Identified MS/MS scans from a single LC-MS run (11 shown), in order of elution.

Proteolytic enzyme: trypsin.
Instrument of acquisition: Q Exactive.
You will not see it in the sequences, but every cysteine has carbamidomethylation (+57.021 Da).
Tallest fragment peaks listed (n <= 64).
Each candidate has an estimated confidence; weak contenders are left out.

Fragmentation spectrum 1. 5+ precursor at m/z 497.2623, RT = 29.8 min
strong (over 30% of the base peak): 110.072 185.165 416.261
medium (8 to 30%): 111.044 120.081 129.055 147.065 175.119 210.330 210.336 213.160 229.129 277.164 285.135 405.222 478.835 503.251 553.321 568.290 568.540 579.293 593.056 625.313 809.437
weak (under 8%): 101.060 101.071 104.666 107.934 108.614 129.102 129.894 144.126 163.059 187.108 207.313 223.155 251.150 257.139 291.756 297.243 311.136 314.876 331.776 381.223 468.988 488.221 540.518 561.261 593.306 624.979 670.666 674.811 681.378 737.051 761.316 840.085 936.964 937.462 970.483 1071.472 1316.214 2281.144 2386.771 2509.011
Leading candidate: IVIFHHIRPDGDCLGAQHGLAR
Reliability: probable
Alternatives: n/a
Modifications: only the fixed ones | Backbone bonds with an ion: 9 of 21 | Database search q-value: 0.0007
Fragment matches:
imm. H	110.072
a(2)	185.165
y(4)	416.261
y(5)	553.321
b(2)	213.160
y(5)^2	277.164
y(1)	175.119
FH internal	285.135
imm. F	120.081
y(8)	809.437
y(16)^3	579.293
y(17)^3 13C	625.313
y(8)^2	405.222
y(2)-17	229.129
y(17)^2 13C	937.462
HI-28 internal	223.155
y(6)	681.378
y(17)^3	624.979
imm. Q	101.071
y(18)^3	670.666
FH-28 internal	257.139
HI internal	251.150
y(17)^2	936.964

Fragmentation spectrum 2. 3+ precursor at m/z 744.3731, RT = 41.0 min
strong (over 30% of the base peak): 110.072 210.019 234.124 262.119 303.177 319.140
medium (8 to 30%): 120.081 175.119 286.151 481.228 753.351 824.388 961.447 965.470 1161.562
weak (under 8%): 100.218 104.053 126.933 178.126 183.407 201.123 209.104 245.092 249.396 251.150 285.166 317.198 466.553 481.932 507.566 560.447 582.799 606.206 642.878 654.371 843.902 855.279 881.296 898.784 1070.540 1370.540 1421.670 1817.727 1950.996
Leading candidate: NFGILHGTMVTVHAYTADQR
Reliability: probable
Alternatives: n/a
Modifications: none | Backbone bonds with an ion: 9 of 19 | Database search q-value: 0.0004
Fragment matches:
y(2)	303.177
imm. H	110.072
b(2)	262.119
b(3)	319.140
a(2)	234.124
y(7)	824.388
y(8)	961.447
y(6)	753.351
y(8)^2	481.228
imm. F	120.081
y(2)-17	286.151
y(1)	175.119
y(10)	1161.562
HA internal	209.104
b(10)	1070.540
b(2)-17	245.092
LH internal	251.150
y(15)^2	843.902
VT internal	201.123
imm. M	104.053
y(2)-18	285.166

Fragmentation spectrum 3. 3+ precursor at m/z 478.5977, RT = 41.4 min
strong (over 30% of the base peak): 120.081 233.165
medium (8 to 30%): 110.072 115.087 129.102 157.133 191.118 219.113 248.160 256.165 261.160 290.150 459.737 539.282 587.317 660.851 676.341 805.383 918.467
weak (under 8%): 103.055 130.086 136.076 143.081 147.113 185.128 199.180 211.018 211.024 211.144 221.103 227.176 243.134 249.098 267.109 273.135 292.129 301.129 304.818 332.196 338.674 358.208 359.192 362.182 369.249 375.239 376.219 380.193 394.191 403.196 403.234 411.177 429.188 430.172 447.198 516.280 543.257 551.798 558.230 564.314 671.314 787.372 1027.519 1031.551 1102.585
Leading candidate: IFAAILEHYQTK
Reliability: secure
Alternatives: n/a
Modifications: none | Backbone bonds with an ion: 11 of 11 | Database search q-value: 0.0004
Fragment matches:
imm. F	120.081
a(2)	233.165
FA internal	219.113
y(7)	918.467
y(10)^2	587.317
FA-28 internal	191.118
y(5)	676.341
FAA internal	290.150
AI-28 internal	157.133
imm. H	110.072
b(2)	261.160
y(7)^2	459.737
y(6)	805.383
AAI internal	256.165
y(2)	248.160
y(4)	539.282
y(1)-18	129.102
y(11)^2	660.851
AA-28 internal	115.087
y(9)^2	551.798
y(1)	147.113
AA internal	143.081
LEH internal	380.193
y(8)^2	516.280
y(1)-17	130.086
HY internal	301.129
imm. Y	136.076
EH internal	267.109
IL-28 internal	199.180
y(3)-17	359.192
y(3)-18	358.208
a(4)	375.239
b(4)	403.234
y(8)	1031.551
AI internal	185.128
y(9)	1102.585
HY-28 internal	273.135
EHY internal	430.172
y(3)	376.219
HYQ internal	429.188
y(6)-18	787.372
EH-18 internal	249.098
b(3)	332.196
y(6)^2	403.196
YQ internal	292.129
y(5)^2	338.674
LEHY internal	543.257
IL internal	227.176
y(6)-18^2	394.191
EHYQ internal	558.230
LE internal	243.134
AAIL internal	369.249
LEH-18 internal	362.182

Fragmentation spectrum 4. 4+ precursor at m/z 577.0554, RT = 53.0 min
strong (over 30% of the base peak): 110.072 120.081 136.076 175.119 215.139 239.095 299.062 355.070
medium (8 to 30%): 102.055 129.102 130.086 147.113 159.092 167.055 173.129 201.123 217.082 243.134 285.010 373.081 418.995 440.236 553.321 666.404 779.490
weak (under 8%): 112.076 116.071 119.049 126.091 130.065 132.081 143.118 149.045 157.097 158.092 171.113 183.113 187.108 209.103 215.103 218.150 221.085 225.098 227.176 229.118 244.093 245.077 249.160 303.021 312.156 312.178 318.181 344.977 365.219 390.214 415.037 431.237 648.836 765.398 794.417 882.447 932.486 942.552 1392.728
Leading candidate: IEVTVAYHSAYEYLLLQHR
Reliability: secure
Alternatives: n/a
Modifications: none | Backbone bonds with an ion: 11 of 18 | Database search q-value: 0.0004
Fragment matches:
imm. Y	136.076
imm. H	110.072
y(1)	175.119
a(2)	215.139
b(2)	243.134
y(4)	553.321
y(5)	666.404
y(3)	440.236
imm. E	102.055
y(6)	779.490
y(2)	312.178
y(7)	942.552
y(1)-17	158.092
y(14)^2	882.447
y(11)	1392.728
y(12)^2	765.398

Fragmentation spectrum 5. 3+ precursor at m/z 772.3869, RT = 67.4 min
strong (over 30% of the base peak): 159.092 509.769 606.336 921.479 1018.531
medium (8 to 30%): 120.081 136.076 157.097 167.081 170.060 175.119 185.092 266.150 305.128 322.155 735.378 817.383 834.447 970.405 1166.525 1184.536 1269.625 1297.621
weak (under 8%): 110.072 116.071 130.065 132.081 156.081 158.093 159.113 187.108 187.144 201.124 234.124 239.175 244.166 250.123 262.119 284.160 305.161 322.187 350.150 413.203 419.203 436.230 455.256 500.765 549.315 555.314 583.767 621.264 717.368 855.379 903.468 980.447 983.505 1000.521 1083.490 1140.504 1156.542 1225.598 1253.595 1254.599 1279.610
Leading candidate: WYFSRDDLTIPSVEGLNFR
Reliability: secure
Alternatives: n/a
Modifications: none | Backbone bonds with an ion: 14 of 18 | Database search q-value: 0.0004
Fragment matches:
y(9)	1018.531
y(9)^2	509.769
y(5)	606.336
imm. W	159.092
y(8)	921.479
b(9)-18	1166.525
y(6)	735.378
PS internal	185.092
b(9)	1184.536
a(10)	1269.625
b(7)	970.405
b(10)	1297.621
a(2)	322.155
y(7)	834.447
PS-18 internal	167.081
PS-28 internal	157.097
imm. F	120.081
y(1)	175.119
imm. Y	136.076
PSV-18 internal	266.150
PSV internal	284.160
b(9)-18^2	583.767
a(9)	1156.542
y(9)-18	1000.521
PSVE internal	413.203
b(8)	1083.490
y(2)	322.187
b(2)	350.150
y(3)	436.230
y(3)-17	419.203
SV-28 internal	159.113
b(6)	855.379
SV internal	187.108
y(1)-17	158.093
b(10)-18	1279.610
y(8)-18	903.468
y(17)^2	983.505
y(9)-18^2	500.765
y(4)	549.315
NF internal	262.119
y(2)-17	305.161
NF-28 internal	234.124
y(6)-18	717.368

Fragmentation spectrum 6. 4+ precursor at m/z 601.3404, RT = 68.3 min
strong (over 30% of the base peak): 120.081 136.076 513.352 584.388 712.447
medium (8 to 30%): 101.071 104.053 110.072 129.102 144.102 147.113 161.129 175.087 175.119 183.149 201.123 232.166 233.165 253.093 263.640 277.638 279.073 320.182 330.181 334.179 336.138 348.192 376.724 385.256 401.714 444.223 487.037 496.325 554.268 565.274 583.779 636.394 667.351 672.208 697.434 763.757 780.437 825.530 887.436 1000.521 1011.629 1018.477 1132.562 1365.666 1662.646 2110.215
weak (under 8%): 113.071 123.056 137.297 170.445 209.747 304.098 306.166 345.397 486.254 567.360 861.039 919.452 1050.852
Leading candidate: LPGRNELYGMFLSVLQAPLRK
Reliability: secure
Alternatives: n/a
Modifications: none | Backbone bonds with an ion: 11 of 20 | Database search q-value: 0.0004
Fragment matches:
imm. F	120.081
imm. Y	136.076
y(5)	584.388
y(4)	513.352
y(6)	712.447
b(6)	667.351
y(7)	825.530
imm. M	104.053
y(9)	1011.629
y(1)-18	129.102
y(20)^3	763.757
FLS-18 internal	330.181
b(6)^2	334.179
b(7)	780.437
a(2)	183.149
y(1)	147.113
FLS internal	348.192
b(9)	1000.521
GMF internal	336.138
imm. Q	101.071
PGRNE internal	554.268
y(4)-17	496.325
y(11)^2	636.394
LS internal	201.123
y(5)-17	567.360

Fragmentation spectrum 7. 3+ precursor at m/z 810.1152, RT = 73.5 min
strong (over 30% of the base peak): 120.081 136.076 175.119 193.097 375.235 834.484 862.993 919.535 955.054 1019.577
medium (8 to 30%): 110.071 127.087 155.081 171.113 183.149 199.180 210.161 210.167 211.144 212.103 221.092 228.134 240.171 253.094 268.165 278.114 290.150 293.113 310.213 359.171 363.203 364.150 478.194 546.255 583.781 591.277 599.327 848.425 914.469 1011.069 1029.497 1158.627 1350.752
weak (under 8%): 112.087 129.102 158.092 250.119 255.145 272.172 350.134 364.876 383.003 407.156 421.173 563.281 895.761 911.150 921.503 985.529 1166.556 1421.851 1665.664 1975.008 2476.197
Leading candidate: LGGYEAIGPIVLGLARPFNDLSR
Reliability: probable
Alternatives: n/a
Modifications: none | Backbone bonds with an ion: 10 of 22 | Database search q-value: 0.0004
Fragment matches:
y(16)^2	862.993
imm. Y	136.076
y(18)^2	955.054
y(17)^2	919.535
imm. F	120.081
y(3)	375.235
y(15)^2	834.484
y(19)^2	1019.577
y(1)	175.119
GY-28 internal	193.097
b(3)	228.134
b(2)	171.113
IGP internal	268.165
GP internal	155.081
b(6)	591.277
PFN internal	359.171
y(7)	848.425
PI-28 internal	183.149
PI internal	211.144
YE internal	293.113
GGY internal	278.114
PIV internal	310.213
y(19)-17^2	1011.069
GY internal	221.092
GP-28 internal	127.087
YEA internal	364.150
a(6)	563.281
GYE internal	350.134
y(1)-17	158.092
imm. R-17	112.087
GGYE internal	407.156
GYEA internal	421.173

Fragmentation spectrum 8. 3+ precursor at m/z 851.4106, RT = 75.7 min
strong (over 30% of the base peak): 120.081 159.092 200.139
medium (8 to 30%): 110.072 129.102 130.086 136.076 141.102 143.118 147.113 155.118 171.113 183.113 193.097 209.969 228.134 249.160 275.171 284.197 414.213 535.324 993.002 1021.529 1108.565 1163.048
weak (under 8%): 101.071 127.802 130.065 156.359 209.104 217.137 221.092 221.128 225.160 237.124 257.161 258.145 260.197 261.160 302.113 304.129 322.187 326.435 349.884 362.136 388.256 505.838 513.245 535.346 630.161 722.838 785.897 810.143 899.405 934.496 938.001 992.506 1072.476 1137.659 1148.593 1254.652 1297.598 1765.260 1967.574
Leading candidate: NLWDFLHAEGNFSSGDNLFLQK
Reliability: probable
Alternatives: n/a
Modifications: none | Backbone bonds with an ion: 10 of 21 | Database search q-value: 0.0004
Fragment matches:
a(2)	200.139
imm. F	120.081
imm. W	159.092
b(2)	228.134
imm. H	110.072
y(1)-18	129.102
y(1)	147.113
b(3)	414.213
y(20)^2	1163.048
y(9)	1021.529
y(4)	535.324
y(2)	275.171
y(10)	1108.565
y(1)-17	130.086
y(2)-17	258.145
y(3)	388.256
y(2)-18	257.161
LHA internal	322.187
DFLH internal	513.245
y(8)	934.496
WD internal	302.113
b(11)	1297.598
b(12)^2	722.838
HA internal	209.104
imm. Q	101.071
FL internal	261.160

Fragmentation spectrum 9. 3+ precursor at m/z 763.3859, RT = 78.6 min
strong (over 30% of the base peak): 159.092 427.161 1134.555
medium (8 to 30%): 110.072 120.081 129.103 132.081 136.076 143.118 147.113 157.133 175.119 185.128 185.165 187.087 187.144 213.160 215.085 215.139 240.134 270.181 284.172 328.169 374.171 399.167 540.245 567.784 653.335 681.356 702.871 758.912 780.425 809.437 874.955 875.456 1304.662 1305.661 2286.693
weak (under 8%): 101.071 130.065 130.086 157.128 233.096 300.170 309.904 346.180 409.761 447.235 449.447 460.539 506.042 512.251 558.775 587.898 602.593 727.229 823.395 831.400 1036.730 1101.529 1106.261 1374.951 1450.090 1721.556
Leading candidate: (pyro)-QEWLMTLVGLPFEKGEYHK
Reliability: secure
Alternatives: n/a
Modifications: cyclisation to pyroglutamate on the N-terminus | Backbone bonds with an ion: 9 of 18 | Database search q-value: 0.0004
Fragment matches:
imm. W	159.092
b(3)	427.161
y(9)	1134.555
imm. Y	136.076
TL-28 internal	187.144
imm. H	110.072
LMT-18 internal	328.169
y(15)^2 13C	875.456
TL internal	215.139
b(4)	540.245
a(3)	399.167
y(13)^2	758.912
LV-28 internal	185.165
y(15)^2	874.955
y(14)^2	809.437
MT-18 internal	215.085
imm. F	120.081
LV internal	213.160
y(1)-18	129.103
y(11) 13C	1305.661
y(9)^2	567.784
y(2)	284.172
y(1)	147.113
PFE internal	374.171
LVG internal	270.181
y(11)	1304.662
a(4)	512.251
y(1)-17	130.086
y(9)-18^2	558.775
WL internal	300.170
MT internal	233.096
y(3)	447.235
LMT internal	346.180
imm. Q	101.071

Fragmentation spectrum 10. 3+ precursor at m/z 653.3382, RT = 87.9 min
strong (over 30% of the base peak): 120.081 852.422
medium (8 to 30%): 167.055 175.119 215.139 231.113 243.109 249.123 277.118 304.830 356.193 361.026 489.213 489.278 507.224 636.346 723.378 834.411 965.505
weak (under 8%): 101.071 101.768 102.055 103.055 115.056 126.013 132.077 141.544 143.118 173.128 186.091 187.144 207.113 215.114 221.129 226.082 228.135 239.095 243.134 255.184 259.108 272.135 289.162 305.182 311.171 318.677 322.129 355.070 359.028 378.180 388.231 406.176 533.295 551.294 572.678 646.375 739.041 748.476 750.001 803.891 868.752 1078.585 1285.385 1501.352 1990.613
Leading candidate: EFFTINQLIESFTVNR
Reliability: secure
Alternatives: n/a
Modifications: none | Backbone bonds with an ion: 10 of 15 | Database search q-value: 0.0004
Fragment matches:
imm. F	120.081
y(7)	852.422
a(2)	249.123
y(4)	489.278
y(8)	965.505
y(6)	723.378
NQ internal	243.109
y(1)	175.119
b(4)-18	507.224
INQ internal	356.193
b(2)	277.118
y(5)	636.346
y(7)-18	834.411
TI internal	215.139
TI-28 internal	187.144
y(2)-17	272.135
y(3)	388.231
imm. Q	101.071
y(2)	289.162
IN internal	228.135
b(2)-18	259.108
y(9)	1078.585
a(1)	102.055
b(3)-18	406.176
y(5)^2	318.677
IE internal	243.134
NQ-28 internal	215.114

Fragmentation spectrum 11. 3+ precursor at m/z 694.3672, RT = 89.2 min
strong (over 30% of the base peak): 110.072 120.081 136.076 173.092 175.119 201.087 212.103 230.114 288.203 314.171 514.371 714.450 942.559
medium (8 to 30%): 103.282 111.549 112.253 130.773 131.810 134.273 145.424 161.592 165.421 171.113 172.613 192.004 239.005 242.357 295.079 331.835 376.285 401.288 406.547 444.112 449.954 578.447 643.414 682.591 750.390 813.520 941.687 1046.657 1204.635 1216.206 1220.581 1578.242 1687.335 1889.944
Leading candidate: GATFYGIGEATAEVAELILR
Reliability: probable
Alternatives: n/a
Modifications: none | Backbone bonds with an ion: 9 of 19 | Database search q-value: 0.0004
Fragment matches:
y(6)	714.450
y(1)	175.119
y(4)	514.371
imm. F	120.081
b(3)	230.114
imm. Y	136.076
AEL internal	314.171
EA internal	201.087
y(8)	942.559
AT internal	173.092
b(3)-18	212.103
y(2)	288.203
y(5)	643.414
y(7)	813.520
GI internal	171.113
y(3)	401.288